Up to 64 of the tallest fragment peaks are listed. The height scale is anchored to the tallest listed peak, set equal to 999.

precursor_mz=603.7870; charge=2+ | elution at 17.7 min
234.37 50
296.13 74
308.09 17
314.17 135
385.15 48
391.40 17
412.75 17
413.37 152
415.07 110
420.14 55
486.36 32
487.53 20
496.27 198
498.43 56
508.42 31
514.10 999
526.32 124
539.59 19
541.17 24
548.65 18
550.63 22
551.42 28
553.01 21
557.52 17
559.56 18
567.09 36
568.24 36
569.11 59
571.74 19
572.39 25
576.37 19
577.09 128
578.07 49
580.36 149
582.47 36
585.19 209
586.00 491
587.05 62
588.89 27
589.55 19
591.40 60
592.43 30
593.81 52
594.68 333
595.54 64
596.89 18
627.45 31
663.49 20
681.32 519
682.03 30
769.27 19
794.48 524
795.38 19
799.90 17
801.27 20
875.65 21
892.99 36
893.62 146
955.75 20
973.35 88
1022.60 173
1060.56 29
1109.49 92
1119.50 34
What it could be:
* PSEVITC(+57.02)GESK, 0.99
Modifications: carbamidomethylation on C7
Monoisotopic mass: 1205.5598 Da
Error: -0.3 ppm
Backbone bonds with an ion: 9 of 10
Peptide ends: one end was not made by the enzyme
Marked peaks:
234.37 50 y2+
296.13 74 b3-H2O+
308.09 17 ?
314.17 135 b3+
385.15 48 a4+
391.40 17 ?
412.75 17 ?
413.37 152 b4+
415.07 110 ?
420.14 55 y4+
486.36 32 ?
487.53 20 ?
496.27 198 ?
498.43 56 ?
508.42 31 b5-H2O+
514.10 999 ?
526.32 124 b5+
539.59 19 ?
541.17 24 ?
548.65 18 ?
550.63 22 ?
551.42 28 ?
553.01 21 ?
557.52 17 ?
559.56 18 ?
567.09 36 ?
568.24 36 ?
569.11 59 ?
571.74 19 ?
572.39 25 ?
576.37 19 ?
577.09 128 ?
578.07 49 ?
580.36 149 y5+
582.47 36 ?
585.19 209 ?
586.00 491 ?
587.05 62 ?
588.89 27 ?
589.55 19 ?
591.40 60 ?
592.43 30 ?
593.81 52 ?
594.68 333 prec-H2O++
595.54 64 ?
596.89 18 ?
627.45 31 b6+
663.49 20 ?
681.32 519 y6+
682.03 30 ?
769.27 19 ?
794.48 524 y7+
795.38 19 y7+ M+1
799.90 17 ?
801.27 20 ?
875.65 21 ?
892.99 36 ?
893.62 146 y8+
955.75 20 ?
973.35 88 b9+
1022.60 173 y9+
1060.56 29 b10+
1109.49 92 y10+
1119.50 34 ?

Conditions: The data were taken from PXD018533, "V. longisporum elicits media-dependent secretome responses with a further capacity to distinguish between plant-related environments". Sample source (organism): Verticillium longisporum. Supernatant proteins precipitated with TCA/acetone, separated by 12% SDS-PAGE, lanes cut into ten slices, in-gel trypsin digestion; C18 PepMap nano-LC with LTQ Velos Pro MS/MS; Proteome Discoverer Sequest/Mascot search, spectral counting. Sample conditions: strain: Vl43; material: culture supernatant (exoproteome); medium: simulated xylem medium; time: 4 days in test medium after 4 days pre-culture. The digest was prepared with trypsin. Note that the data were acquired on LTQ Orbitrap Velos with CID fragmentation. MS2 resolution: low (0.5 m/z tolerance).